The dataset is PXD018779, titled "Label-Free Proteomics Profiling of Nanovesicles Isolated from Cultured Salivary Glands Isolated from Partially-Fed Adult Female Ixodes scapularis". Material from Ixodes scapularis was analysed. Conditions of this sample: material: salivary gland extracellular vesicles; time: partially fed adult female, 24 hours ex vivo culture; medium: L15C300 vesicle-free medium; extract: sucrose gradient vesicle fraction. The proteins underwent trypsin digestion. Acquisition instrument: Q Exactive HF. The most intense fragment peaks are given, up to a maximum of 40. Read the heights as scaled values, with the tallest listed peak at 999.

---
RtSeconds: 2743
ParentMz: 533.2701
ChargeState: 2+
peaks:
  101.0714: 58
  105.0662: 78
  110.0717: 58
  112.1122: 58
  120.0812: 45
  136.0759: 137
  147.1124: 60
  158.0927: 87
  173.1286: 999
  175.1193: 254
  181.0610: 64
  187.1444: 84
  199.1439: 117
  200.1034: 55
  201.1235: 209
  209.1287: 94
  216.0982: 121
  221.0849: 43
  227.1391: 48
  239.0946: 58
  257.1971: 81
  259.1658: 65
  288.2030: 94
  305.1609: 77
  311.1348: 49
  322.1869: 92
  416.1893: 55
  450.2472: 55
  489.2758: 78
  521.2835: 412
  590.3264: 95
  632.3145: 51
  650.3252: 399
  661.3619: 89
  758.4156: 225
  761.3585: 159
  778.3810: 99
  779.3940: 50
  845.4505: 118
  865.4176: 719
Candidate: SLSQEAQFR
Confidence in the match: 0.99
Modifications: none; Molecular formula: C45H72N14O16; Cleavages seen: 7 of 8; Source protein: Putative conserved secreted protein (A0A4D5RMX9); Taxon: Ixodes scapularis; Precursor neutral mass: 1064.526 Da
Ions assigned: 175.12 is y1; 322.19 is y2; 450.25 is y3; 521.28 is y4; 650.33 is y5; 778.38 is y6; 865.42 is y7; 201.12 is b2; 158.09 is y1-NH3; 305.16 is y2-NH3; 632.31 is y5-H2O; 761.36 is y6-NH3; 173.13 is a2; 200.10 is internal-AQ; 216.10 is internal-SQ; 101.07 is imm(Q); 120.08 is imm(F)